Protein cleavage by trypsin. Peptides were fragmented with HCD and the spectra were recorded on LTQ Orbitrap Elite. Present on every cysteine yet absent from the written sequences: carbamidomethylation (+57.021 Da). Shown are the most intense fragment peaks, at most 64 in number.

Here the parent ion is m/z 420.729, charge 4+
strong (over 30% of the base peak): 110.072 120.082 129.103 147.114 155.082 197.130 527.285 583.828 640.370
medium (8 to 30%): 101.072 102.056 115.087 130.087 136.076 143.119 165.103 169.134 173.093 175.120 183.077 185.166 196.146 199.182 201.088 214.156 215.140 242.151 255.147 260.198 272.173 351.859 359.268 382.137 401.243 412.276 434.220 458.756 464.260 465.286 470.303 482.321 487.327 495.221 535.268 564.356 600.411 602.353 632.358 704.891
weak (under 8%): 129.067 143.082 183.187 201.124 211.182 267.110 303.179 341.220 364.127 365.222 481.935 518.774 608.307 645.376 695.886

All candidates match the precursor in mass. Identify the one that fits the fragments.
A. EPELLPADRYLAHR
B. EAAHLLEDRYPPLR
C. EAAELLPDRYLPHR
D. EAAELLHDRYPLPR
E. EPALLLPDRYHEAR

D, namely EAAELLHDRYPLPR.

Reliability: 99%
Marked peaks: {"102.056": "a1", "110.072": "immonium H", "136.076": "immonium Y", "173.093": "a2", "175.120": "y1", "183.077": "b2-H2O", "201.088": "b2", "255.147": "y2-NH3", "272.173": "y2", "351.859": "y8 3+", "401.243": "y6 2+", "458.756": "y7 2+", "465.286": "y4-NH3", "518.774": "y8-NH3 2+", "527.285": "y8 2+", "583.828": "y9 2+", "640.370": "y10 2+", "645.376": "y5", "695.886": "y11-H2O 2+", "704.891": "y11 2+"}